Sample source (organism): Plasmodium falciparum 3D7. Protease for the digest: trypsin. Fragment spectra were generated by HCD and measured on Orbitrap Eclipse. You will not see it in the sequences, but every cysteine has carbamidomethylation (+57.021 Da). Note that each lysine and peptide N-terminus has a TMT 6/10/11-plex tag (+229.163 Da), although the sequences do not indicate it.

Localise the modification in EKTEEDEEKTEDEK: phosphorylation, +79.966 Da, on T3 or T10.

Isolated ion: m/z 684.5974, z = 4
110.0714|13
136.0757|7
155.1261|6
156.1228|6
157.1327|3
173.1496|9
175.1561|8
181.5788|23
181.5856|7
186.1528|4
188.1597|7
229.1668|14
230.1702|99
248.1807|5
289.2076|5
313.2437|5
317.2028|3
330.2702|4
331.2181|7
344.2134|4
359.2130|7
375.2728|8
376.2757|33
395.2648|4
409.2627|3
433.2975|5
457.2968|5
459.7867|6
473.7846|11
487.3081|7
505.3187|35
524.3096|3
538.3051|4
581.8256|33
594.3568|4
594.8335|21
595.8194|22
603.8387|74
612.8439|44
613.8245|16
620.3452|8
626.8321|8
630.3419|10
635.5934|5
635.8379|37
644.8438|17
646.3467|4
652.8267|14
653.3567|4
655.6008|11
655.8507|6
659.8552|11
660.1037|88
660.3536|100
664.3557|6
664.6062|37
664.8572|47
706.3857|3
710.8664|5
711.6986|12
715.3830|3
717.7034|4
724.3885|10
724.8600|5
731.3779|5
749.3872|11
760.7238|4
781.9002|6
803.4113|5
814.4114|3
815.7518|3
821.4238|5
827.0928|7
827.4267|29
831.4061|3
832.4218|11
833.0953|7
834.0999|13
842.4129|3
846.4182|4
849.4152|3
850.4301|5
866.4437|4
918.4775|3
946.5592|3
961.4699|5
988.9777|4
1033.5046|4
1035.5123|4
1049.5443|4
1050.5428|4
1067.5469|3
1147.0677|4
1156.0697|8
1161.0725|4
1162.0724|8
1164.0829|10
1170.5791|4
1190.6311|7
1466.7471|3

Site: T10. Peptide: EKTEEDEEKT[Phospho]EDEK. When tested against b4++ at 473.7846, b6++ at 595.8194 and b6 at 1190.6311, the placement at T10 holds and the placement at T3 does not.

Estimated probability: 99%
Labelled peaks: y1 376.28, y2 505.32, y3 620.35, y4 749.39, b1 359.21, b3++ 409.26, b4 946.56, b4++ 473.78, b5++ 538.31, b6 1190.63, b6++ 595.82, b8++ 724.86, y2-H2O 487.31, y4-H2O 731.38, y5-H3PO4 832.42, y8-H3PO4++ 724.39, y9-H3PO4++ 781.90, y10-H3PO4++ 846.42, y12-H3PO4++ 961.47, a1 331.22, parent-H3PO4++++ 660.10, cleaved tag 230.17, parent-H3PO4++++ M+1 660.35